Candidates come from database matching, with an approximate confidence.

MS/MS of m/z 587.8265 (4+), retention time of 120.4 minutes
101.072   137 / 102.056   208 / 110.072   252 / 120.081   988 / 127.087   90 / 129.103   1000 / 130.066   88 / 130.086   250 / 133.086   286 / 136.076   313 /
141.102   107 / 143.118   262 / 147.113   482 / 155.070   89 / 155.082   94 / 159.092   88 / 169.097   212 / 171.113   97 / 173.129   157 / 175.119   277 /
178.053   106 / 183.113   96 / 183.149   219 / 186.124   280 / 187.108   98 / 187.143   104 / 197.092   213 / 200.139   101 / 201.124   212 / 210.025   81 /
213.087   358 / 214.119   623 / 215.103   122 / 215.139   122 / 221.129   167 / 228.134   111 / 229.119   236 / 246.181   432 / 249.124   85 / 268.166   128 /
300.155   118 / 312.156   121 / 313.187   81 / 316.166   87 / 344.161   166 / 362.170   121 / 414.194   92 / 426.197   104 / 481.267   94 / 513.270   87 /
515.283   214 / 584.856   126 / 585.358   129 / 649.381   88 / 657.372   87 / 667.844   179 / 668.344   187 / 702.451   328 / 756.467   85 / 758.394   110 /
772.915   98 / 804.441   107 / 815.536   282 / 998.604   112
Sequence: VNVEAPDVNLEGLGGKLKGPDVK
P(correct): 0.90
Mods: none | Formula: C103H174N28O34 | Precursor error: +0.9 ppm | Intensity explained: 39% | Bond coverage: 10 of 22 | Protein: Neuroblast differentiation-associated protein AHNAK (AHNAK, Q09666) | Residues: 664-686 | Protein's organism: Homo sapiens | Order not fixed by the main ion series: V1-N2, E4-A5, P6-L10, G12-L13, G14-K16, L17-K18, G19-D21
Fragment matches: [(147.113, "y1"), (246.181, "y2"), (515.283, "y5"), (756.467, "y7"), (998.604, "y10"), (584.856, "y12^2"), (649.381, "y13^2"), (214.119, "b2"), (313.187, "b3"), (513.270, "b5"), (129.103, "y1-H2O"), (130.086, "y1-NH3"), (197.092, "b2-NH3"), (186.124, "a2"), (228.134, "internal GLG"), (300.155, "internal VEA"), (312.156, "internal PDV"), (426.197, "internal PDVN"), (102.056, "immonium E"), (585.358, "y12^2 isotope")]

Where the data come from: The sample is from Homo sapiens. The sample: material: peripheral blood mononuclear cells; treatment: inflammatory stimulation plus dexamethasone; extract: nuclear proteins; method: Q Exactive LC-MS/MS. Protease used: trypsin. For these spectra the fragmentation method was HCD.